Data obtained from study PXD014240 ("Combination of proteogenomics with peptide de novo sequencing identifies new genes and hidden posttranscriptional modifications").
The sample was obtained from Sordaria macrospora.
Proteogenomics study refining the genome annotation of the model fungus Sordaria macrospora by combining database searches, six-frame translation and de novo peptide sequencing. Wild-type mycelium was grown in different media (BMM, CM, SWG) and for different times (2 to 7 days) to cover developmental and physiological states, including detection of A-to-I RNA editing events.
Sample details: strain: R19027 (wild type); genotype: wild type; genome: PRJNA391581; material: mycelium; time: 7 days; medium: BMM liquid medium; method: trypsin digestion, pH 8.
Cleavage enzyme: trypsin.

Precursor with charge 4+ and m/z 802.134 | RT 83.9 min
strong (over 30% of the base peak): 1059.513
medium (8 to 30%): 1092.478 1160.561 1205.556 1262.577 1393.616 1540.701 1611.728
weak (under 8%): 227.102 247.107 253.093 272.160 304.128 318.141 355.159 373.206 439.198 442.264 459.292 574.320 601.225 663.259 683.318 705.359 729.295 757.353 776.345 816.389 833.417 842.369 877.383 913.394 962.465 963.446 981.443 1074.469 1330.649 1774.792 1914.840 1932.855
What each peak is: 227.102 (int. PE) | 253.093 (b(2)) | 272.160 (int. TGL) | 355.159 (int. PEQ) | 373.206 (int. TGLT) | 439.198 (b(7)^2) | 442.264 (y(4)-NH3) | 459.292 (y(4)) | 574.320 (y(5)) | 601.225 (int. PEQMD) | 663.259 (b(5)) | 705.359 (y(6)) | 776.345 (b(6)) | 816.389 (y(7)-NH3) | 833.417 (y(7)) | 877.383 (b(7)) | 962.465 (y(8)) | 963.446 (y(17)-H2O^2) | 1059.513 (y(9)) | 1074.469 (b(9)-H2O) | 1092.478 (b(9)) | 1160.561 (y(10)) | 1205.556 (b(10)) | 1262.577 (b(11)) | 1330.649 (y(12)) | 1393.616 (b(12)) | 1540.701 (b(13)) | 1611.728 (b(14)) | 1774.792 (b(15)) | 1914.840 (b(17)-H2O) | 1932.855 (b(17))
ID: HDWSHITSQIGMFAYTGLTPEQMDQLAK
Confidence: 0.99
Modifications: none | Theoretical neutral mass: 3204.5009 Da | Explained intensity: 93% | Cleavages seen: 20 of 27 | From protein: Aspartate aminotransferase (SMACR_08142, A0A8S8ZH96) | Position in protein: 370-397 | Taxon: Sordaria macrospora